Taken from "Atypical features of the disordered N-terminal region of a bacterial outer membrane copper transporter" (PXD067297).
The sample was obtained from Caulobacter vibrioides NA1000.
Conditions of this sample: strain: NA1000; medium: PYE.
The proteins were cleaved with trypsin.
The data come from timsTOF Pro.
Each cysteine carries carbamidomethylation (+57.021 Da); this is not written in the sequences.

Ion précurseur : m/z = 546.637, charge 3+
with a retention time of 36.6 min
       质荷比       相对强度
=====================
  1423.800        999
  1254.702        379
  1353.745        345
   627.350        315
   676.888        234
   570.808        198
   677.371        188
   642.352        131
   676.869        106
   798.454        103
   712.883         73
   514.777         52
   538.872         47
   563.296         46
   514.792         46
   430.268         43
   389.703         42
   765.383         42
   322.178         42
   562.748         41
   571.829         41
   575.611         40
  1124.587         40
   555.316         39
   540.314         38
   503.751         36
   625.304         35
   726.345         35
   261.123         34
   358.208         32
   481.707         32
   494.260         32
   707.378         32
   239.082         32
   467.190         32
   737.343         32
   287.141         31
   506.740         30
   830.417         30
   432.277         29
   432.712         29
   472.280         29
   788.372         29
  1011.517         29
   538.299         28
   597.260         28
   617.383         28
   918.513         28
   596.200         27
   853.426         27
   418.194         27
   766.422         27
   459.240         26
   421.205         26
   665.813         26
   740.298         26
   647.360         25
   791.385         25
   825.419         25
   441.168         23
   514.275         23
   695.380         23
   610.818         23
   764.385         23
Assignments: 514.275 = y9^2, 538.299 = b10-18^2, 570.808 = y10^2, 627.350 = y11^2, 642.352 = y6, 676.888 = y12^2, 798.454 = y7, 1423.800 = y13
Top candidate: DVAVILNDRPDLAAR
ID confidence: very strong
Formula: C70H120N22O23; Monoisotopic mass: 1636.8897 Da; Matched intensity: 42%; Bond coverage: 7 of 14; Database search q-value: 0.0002; Order not fixed by the main ion series: D1-V2, N7-D8, P10-R15